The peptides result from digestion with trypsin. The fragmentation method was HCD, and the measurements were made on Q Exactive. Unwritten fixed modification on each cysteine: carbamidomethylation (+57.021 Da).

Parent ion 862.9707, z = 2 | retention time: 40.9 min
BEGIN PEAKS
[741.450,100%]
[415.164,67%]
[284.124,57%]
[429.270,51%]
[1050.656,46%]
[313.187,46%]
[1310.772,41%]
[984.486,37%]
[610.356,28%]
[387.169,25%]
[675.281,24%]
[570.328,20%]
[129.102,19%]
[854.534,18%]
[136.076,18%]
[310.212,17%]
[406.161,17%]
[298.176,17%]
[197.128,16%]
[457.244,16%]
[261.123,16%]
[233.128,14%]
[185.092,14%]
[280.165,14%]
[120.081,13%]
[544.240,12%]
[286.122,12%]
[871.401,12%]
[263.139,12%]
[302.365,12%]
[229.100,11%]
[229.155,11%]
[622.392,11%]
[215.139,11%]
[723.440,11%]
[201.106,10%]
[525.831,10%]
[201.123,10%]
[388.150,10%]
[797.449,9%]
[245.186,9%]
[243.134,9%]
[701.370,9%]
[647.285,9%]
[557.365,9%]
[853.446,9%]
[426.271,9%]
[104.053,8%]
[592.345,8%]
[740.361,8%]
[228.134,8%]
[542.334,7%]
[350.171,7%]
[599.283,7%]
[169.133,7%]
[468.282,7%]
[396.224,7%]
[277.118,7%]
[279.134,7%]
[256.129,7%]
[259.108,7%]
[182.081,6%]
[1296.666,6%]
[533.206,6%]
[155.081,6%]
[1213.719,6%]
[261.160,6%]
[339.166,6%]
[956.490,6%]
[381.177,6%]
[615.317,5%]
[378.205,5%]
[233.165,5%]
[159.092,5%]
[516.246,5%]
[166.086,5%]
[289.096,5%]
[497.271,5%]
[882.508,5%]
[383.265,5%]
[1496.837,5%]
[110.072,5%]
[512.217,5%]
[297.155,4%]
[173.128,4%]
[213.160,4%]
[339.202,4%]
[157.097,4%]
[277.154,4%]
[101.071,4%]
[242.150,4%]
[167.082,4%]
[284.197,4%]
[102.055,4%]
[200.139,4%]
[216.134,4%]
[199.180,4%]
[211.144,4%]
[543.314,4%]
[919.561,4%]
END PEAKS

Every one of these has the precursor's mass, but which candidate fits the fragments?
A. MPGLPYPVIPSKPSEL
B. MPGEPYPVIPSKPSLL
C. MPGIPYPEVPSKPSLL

B fits best.

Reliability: confident, 99%
Ions assigned:
y2	245.186
y4	429.270
y5	557.365
y7	741.450
y8	854.534
y10	1050.656
y10++	525.831
y11	1213.719
y12	1310.772
y14	1496.837
y15++	797.449
b2	229.100
b3	286.122
b4	415.164
b5	512.217
b6	675.281
b8	871.401
b9	984.486
b12	1296.666
y7-H2O	723.440
a2	201.106
a4	387.169
a6	647.285
a9	956.490
int PG	155.081
int PS-CO	157.097
int PS-H2O	167.082
int PV-CO	169.133
int SL-CO	173.128
int PS	185.092
int PV	197.128
int SL	201.123
int IP	211.144
int VI	213.160
int SK	216.134
int PY-CO	233.128
int PY	261.123
int IPS-H2O	280.165
int PGE	284.124
int IPS	298.176
int PVI	310.212
int PSK	313.187
int PGEP	381.177
int IPSK	426.271
int PYPV	457.244
int PSKPS	497.271
int PGEPY	544.240
int PYPVI	570.328
int PSKPSL	610.356
int PVIPSK	622.392
immonium E	102.055
immonium M	104.053
immonium Y	136.076